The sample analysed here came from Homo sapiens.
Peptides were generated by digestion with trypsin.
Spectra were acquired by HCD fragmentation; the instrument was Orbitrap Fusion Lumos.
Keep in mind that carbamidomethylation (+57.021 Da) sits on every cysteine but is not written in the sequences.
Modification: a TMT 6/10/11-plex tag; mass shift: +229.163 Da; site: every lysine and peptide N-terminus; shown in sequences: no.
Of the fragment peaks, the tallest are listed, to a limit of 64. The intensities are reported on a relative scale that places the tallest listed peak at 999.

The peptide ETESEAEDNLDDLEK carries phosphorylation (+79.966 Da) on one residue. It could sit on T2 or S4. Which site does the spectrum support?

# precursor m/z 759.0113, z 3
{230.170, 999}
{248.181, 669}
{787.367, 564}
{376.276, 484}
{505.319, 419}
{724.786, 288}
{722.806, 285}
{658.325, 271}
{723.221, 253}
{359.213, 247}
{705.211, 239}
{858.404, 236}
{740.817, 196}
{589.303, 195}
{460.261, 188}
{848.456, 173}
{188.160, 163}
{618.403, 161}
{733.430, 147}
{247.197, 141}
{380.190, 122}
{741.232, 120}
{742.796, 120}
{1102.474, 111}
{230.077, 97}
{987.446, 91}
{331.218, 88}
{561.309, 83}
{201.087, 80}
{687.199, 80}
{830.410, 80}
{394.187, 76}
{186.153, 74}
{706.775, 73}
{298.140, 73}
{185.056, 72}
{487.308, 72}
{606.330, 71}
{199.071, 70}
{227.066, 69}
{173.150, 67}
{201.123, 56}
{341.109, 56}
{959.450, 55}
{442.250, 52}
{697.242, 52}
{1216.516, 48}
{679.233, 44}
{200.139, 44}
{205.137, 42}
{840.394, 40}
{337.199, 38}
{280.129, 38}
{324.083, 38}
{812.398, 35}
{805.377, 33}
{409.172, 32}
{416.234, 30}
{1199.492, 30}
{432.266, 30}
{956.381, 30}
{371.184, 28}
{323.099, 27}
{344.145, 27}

The assignment to S4 agrees with b2 at 460.261 and b3 at 589.303, while the assignment to T2 does not. S4 carries the modification: ETES(ph)EAEDNLDDLEK.

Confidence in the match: almost certain
Identified fragments:
int EA	201.087
int DN	230.077
cleaved tag	230.170
a1	331.218
int LDD	344.145
b1	359.213
y1	376.276
a2	432.266
b2-H2O	442.250
b2	460.261
y2-H2O	487.308
y2	505.319
a3	561.309
b3	589.303
y3	618.403
b4-H3PO4	658.325
y4	733.430
b5-H3PO4	787.367
y5	848.456
b6-H3PO4	858.404
b6	956.381
b7-H3PO4	987.446
b8-H3PO4	1102.474
b9-H3PO4	1216.516